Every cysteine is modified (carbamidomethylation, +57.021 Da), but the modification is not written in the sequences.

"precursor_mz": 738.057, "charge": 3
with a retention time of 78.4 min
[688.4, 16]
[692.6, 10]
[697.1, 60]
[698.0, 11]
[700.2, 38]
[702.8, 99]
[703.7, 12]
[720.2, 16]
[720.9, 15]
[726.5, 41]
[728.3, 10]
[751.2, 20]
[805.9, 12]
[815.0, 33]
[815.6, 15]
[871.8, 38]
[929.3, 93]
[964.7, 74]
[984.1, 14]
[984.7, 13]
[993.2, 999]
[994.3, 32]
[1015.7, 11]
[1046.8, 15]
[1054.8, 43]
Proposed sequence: NIGADLQTEQALADKNIAQAK - very likely
Modified residues: none; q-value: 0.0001; From protein: Flotillin-like protein FloA (floA, A6QHB6); Organism: Staphylococcus aureus; Observed mass: 2211.149 Da
Ions assigned: 815.0 = y15^2+ | 871.8 = y16^2+ | 929.3 = y17^2+ | 964.7 = y18^2+ | 993.2 = y19^2+

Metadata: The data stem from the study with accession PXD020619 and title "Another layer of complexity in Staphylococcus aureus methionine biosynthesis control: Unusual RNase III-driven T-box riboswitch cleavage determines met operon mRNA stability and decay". This sample is of Staphylococcus aureus subsp. aureus str. Newman origin. The proteins underwent trypsin digestion. Tandem mass spectra were obtained by CID. Fragment masses are of low resolution, good to about 0.5 m/z.